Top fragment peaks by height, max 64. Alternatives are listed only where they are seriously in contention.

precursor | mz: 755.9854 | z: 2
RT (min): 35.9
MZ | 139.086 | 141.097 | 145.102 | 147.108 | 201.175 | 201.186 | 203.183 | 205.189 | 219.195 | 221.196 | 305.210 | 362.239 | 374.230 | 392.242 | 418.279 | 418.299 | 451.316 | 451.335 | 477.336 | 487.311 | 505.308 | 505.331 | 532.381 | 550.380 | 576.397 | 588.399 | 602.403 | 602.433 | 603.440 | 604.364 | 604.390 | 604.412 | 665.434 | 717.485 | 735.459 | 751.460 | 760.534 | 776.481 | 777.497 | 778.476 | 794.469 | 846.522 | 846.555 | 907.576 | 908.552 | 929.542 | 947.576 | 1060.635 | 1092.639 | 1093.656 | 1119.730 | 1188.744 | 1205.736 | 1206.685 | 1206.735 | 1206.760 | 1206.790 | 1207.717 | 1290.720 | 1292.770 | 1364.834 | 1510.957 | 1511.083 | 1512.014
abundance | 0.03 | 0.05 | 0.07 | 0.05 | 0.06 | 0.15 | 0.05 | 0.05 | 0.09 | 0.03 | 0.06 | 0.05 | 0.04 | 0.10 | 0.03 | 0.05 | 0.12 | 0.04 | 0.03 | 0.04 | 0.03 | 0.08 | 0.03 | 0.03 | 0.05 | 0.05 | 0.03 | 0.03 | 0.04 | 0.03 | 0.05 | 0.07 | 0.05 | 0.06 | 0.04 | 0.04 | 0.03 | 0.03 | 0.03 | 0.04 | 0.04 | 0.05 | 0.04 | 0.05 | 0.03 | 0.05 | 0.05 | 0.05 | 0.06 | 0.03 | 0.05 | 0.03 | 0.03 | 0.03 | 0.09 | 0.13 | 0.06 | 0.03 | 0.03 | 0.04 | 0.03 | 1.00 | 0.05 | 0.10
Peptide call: [iTRAQ8plex]-SLVLETLK[iTRAQ8plex] (near certain)
Modifications: an iTRAQ 8-plex tag on the N-terminus and an iTRAQ 8-plex tag on K8
Formula: C55[13C]14H123N15[15N]2O19
Monoisotopic mass: 1509.9592 Da
Share of listed intensity explained: 48%
Protein's organism: Thermococcus eurythermalis
Precursor neutral mass: 1509.956 Da
Order taken from the database: none
Peak annotations: prec = 1510.957, y1 = 451.316, b1 = 392.242, b2 = 505.331, tag ion = 305.210, b4 = 717.485, b3 = 604.390, y7 = 1119.730, a3 = 576.397, y5 = 907.576, b6-H2O = 929.542, y3 = 665.434, b5 = 846.522, b6 = 947.576, b7 = 1060.635, b2-H2O = 487.311, y4 = 794.469, a2 = 477.336, y4-NH3 = 777.497, y4-H2O = 776.481

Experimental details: The specimen is from Thermococcus eurythermalis. The proteome of the piezophilic hyperthermophilic archaeon Thermococcus eurythermalis A501 was profiled to study cross-stress adaptation. This dataset covers pH adaptation: cells grown at low pH (pH 4) or high pH (pH 9), compared with optimal conditions (85°C, pH 7, 2.3% NaCl), with four replicate cultures per condition quantified by 8-plex iTRAQ. Conditions of this sample: strain: A501; material: cells; medium: Thermococcales rich medium; time: mid-exponential phase; mixed conditions: pH 4, pH 7 (control), pH 9; genome: CP008887-CP008888. The digesting enzyme was trypsin. The mass spectrometer used for acquisition was TripleTOF 5600.